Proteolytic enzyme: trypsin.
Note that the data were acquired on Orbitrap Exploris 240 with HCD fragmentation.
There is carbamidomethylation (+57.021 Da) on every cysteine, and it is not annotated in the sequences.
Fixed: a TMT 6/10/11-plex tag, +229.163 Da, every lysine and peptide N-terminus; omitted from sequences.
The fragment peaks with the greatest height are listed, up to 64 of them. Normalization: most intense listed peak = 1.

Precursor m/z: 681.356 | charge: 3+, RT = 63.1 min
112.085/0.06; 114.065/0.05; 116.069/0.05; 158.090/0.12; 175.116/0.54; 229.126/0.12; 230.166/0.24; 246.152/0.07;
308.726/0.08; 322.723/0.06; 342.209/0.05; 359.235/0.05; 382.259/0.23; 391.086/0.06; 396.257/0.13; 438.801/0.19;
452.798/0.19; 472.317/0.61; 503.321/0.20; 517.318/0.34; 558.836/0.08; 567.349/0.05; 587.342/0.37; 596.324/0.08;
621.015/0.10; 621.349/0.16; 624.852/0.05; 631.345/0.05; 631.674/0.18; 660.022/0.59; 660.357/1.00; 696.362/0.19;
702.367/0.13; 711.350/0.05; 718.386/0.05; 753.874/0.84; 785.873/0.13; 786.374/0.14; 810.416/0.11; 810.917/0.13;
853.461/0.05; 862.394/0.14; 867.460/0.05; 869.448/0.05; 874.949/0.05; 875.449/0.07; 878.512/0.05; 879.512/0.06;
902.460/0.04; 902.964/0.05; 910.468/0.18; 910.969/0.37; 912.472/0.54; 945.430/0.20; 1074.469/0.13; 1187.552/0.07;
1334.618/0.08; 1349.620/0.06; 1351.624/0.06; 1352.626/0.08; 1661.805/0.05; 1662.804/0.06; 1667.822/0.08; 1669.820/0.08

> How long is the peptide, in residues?
Length: 13 residues.

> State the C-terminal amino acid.
R, that is, arginine.

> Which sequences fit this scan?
{"GKFLEM(ox)CDDLLAR": 0.99}

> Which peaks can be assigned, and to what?
112.085: R-NH3 immonium, 158.090: y1-NH3, 175.116: y1, 229.126: y2-NH3, 230.166: cleaved tag, 246.152: y2, 322.723: b2++, 342.209: y3-NH3, 359.235: y3, 391.086: int CDD, 396.257: b3++, 452.798: b4++, 472.317: y4, 517.318: b5++, 587.342: y5, 660.022: prec-CH4SO+++, 660.357: prec-CH4SO+++ M+1, 702.367: y6, 785.873: b9++, 786.374: b9++ M+1, 862.394: y7, 945.430: y8-CH4SO, 1074.469: y9-CH4SO, 1187.552: y10-CH4SO, 1334.618: y11-CH4SO

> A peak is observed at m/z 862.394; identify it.
m/z 862.394 is assigned as y7, that is, the last 7 residues (CDDLLAR), charge 1+.

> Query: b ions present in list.
b2, b3, b4, b5 and b9.